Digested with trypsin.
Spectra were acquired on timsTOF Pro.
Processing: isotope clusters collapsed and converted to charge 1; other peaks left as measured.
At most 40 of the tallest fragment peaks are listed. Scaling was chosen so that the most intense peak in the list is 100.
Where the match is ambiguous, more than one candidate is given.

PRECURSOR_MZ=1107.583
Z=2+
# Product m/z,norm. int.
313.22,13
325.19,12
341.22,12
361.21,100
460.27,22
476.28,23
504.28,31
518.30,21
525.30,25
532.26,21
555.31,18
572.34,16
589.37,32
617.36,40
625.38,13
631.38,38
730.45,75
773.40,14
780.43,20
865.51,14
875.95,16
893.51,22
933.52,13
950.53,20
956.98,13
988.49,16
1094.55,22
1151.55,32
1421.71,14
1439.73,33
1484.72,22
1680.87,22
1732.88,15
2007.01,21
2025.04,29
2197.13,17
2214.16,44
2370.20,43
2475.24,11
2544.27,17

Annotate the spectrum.
ion	m/z
y4	532.26
y6 +QL	773.40
y8 +NT	988.49
y9 +Y	1151.55
y12 +YGL	1484.72
b4	341.22
b5 +Y	504.28
b6 +L	617.36
b7 +L	730.45
b8 +Y	893.51
b9 +G	950.53
a4	313.22
a5	476.28
a6	589.37
a8	865.51
parent	2214.16

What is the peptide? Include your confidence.
- VGALYLLYGLYNTQLC[+57.0215]QPK 99%

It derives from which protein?
snRNA-activating protein complex subunit 1 (Snapc1, Q8K0S9), residues 95 to 113.